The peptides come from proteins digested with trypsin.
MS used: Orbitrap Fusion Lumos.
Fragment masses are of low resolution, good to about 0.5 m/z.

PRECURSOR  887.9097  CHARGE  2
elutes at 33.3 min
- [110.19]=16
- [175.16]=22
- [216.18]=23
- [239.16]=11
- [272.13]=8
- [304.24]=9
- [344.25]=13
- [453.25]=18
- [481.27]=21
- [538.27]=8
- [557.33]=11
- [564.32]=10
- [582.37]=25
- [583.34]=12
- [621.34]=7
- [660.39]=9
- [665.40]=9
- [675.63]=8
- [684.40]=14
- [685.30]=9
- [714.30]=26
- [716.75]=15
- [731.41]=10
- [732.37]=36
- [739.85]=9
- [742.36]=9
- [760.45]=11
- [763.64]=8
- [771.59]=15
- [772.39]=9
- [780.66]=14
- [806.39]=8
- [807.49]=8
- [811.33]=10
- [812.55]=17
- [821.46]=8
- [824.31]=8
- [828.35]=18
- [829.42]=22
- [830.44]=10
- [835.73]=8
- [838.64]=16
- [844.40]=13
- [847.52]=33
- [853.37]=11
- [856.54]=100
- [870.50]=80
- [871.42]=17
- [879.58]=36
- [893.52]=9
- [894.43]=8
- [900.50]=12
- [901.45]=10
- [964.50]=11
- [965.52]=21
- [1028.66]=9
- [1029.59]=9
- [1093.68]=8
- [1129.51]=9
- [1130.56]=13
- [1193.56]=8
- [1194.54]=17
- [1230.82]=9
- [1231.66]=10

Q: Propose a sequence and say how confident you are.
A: SQQHTTQASGQGM[+15.9949]LER
Chance of being right: 0.99

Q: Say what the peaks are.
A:
immonium H: 110.19
y1+: 175.16
b2+: 216.18
y2+: 304.24
b3+: 344.25
a4+: 453.25
b4+: 481.27
y4+ or b5-H2O+: 564.32
b5+: 582.37
b5+ isotope: 583.34
y5+: 621.34
b6-H2O+: 665.40
y6-H2O+: 731.41
y6-NH3+: 732.37
y14++: 780.66
y7+: 806.39
b7+: 811.33
y15-H2O++: 835.73
y8+: 893.52
y9+: 964.50
y11+ or b12-H2O+: 1193.56
b12-NH3+: 1194.54

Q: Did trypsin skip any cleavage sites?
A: No, none.

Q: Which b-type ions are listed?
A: b2, b3, b4, b5 and b7.